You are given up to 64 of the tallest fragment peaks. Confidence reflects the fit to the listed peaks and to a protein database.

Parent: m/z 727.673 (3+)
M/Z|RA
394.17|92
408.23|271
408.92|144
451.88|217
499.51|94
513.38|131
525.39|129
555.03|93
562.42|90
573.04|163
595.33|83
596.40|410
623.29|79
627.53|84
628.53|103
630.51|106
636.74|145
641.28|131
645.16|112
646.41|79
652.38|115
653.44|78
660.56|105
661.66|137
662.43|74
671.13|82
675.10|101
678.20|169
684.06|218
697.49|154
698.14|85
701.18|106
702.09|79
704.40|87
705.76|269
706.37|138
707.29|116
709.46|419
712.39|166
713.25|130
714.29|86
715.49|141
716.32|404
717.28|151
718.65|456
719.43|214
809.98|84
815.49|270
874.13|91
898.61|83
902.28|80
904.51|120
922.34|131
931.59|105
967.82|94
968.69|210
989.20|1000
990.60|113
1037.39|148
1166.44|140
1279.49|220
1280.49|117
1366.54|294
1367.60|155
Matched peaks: 678.20 -> y5, 922.34 -> y7 +PF, 1037.39 -> y8 +D, 1166.44 -> y9 +E, 1279.49 -> y10 +I, 1366.54 -> y11 +S, 716.32 -> b6, 815.49 -> b7 +V, 408.23 -> b7++, 451.88 -> b8++ +S, 573.04 -> b10++ +IE, 630.51 -> b11++ +D, 809.98 -> b14++ +PFD, 874.13 -> b15++ +Q, 931.59 -> b16++ +D, 989.20 -> b17++ +D, 717.28 -> b6 iso1, 1280.49 -> y10 iso1, 1367.60 -> y11 iso1
Putative IDs: {"IKDYPVVSIEDPFDQDDW": "confident, 99%"}
Modifications: none
Calculated monoisotopic mass: 2179.9950 Da
Explained intensity: 40%
Bonds covered: 11 of 17
Protein: Alpha-enolase (ENO1, P06733)
Location: 284-301
Taxon: Homo sapiens
Precursor neutral mass: 2179.997 Da

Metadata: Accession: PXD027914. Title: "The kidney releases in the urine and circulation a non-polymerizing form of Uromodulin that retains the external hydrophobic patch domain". The sample was obtained from Homo sapiens. Sample conditions: method: Orbitrap Fusion Lumos, chymotrypsin digest, CID. For digestion, chymotrypsin was used. Ions fragmented via CID. Fragment m/z values are accurate only to about 0.5.